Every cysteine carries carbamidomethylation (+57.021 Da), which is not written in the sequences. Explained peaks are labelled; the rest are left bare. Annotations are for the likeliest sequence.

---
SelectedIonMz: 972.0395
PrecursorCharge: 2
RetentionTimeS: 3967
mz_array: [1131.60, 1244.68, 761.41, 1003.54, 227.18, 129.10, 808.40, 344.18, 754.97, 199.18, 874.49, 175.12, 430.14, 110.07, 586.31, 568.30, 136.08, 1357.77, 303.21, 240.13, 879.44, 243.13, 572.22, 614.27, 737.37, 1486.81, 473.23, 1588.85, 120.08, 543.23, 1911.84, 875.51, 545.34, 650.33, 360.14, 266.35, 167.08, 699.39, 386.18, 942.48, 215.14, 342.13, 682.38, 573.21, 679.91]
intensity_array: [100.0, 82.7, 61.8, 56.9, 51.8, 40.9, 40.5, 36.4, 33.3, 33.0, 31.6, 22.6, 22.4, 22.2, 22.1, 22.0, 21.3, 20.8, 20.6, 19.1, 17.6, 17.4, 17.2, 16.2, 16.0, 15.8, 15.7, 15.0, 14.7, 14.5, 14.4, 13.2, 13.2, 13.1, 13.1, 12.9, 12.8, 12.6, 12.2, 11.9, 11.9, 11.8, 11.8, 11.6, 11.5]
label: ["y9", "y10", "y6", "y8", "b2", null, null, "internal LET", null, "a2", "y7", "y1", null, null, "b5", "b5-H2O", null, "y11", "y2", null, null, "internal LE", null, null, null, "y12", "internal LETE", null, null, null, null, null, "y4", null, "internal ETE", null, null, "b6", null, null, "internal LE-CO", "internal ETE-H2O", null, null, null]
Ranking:
#1 LLETELLQEISEIEKR (confident)
Theoretical neutral mass: 1942.0623 Da
Mass error: +1.1 ppm
Share of listed intensity explained: 61%
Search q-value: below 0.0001
Protein match: E3 ubiquitin-protein ligase DTX3L (DTX3L, Q8TDB6)
Protein's organism: Homo sapiens
Neutral mass: 1942.064 Da

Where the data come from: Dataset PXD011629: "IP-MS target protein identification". The sample: material: SDS-PAGE gel band of immunoprecipitate; treatment: immunoprecipitation with monoclonal antibody; extract: antibody pull-down, in-gel digest. The digestion used trypsin. Fragmentation | HCD.